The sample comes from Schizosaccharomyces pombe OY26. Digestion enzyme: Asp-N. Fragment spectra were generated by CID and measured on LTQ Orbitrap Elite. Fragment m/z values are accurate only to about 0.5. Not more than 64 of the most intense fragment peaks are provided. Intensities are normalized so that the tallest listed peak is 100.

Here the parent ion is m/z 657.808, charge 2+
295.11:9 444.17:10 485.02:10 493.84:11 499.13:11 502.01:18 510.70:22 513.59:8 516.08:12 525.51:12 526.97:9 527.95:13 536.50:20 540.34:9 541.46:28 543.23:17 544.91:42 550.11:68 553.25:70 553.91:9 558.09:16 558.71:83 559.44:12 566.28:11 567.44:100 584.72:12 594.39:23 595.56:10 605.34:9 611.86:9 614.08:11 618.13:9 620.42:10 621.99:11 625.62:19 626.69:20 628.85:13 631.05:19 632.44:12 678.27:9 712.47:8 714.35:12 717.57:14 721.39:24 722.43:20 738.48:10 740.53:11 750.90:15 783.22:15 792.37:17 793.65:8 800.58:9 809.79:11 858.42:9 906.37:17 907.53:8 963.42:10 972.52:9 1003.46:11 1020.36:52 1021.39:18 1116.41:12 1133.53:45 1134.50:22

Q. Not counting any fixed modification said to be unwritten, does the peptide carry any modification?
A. Negative.

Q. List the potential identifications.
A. DNLNHPTNGGLY (99%)

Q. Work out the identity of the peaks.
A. 295.11 (y2+) | 543.23 (y10++) | 566.28 (a5+) | 567.44 (b11++) | 594.39 (b5+) | 595.56 (b5+ isotope) | 721.39 (y7+) | 792.37 (b7+) | 858.42 (y8+) | 906.37 (b8+) | 907.53 (b8+ isotope) | 963.42 (b9+) | 972.52 (y9+) | 1003.46 (b10-NH3+) | 1020.36 (b10+) | 1021.39 (b10+ isotope) | 1133.53 (b11+) | 1134.50 (b11+ isotope)